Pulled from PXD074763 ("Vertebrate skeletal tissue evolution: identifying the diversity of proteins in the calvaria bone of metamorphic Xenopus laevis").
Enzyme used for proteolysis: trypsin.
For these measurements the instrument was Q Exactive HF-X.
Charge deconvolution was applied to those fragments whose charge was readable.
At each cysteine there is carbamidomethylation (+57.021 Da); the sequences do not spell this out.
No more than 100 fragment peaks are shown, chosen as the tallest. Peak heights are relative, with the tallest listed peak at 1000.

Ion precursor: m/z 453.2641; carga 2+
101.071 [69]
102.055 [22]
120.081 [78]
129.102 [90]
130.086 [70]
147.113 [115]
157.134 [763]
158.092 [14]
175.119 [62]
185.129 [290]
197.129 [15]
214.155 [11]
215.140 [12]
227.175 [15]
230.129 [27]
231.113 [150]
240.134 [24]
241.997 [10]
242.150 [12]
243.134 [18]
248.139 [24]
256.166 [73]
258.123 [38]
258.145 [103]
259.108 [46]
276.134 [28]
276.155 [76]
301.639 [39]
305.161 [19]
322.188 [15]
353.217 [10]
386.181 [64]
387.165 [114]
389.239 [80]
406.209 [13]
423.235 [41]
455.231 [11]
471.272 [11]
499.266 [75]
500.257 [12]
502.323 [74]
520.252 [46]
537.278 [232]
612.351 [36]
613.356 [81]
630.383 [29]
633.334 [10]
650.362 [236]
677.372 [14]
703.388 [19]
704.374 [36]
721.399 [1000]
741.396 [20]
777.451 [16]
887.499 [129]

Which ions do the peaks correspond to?
Imm-F 120.081 | a2 157.134 | y1-NH3 158.092 | y1 175.119 | b2 185.129 | b3 256.166 | y2-NH3 305.161 | y2 322.188 | y3-NH3 406.209 | y3 423.235 | y4-NH3 520.252 | y4 537.278 | y5-NH3 633.334 | y5 650.362 | y6-H2O 703.388 | y6-NH3 704.374 | y6 721.399

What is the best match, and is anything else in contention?
AIALNTFR [0.99]

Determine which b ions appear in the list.
b2 and b3.

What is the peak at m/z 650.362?
The ion y5 accounts for m/z 650.362: the last 5 residues (LNTFR), charge 1+.

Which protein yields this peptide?
Insulin-like growth factor-binding protein 5 (igfbp5, Q90WV8), residues 146 to 153.

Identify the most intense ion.
Ion y6 is the peak at m/z 721.399: the last 6 residues (ALNTFR), charge 1+.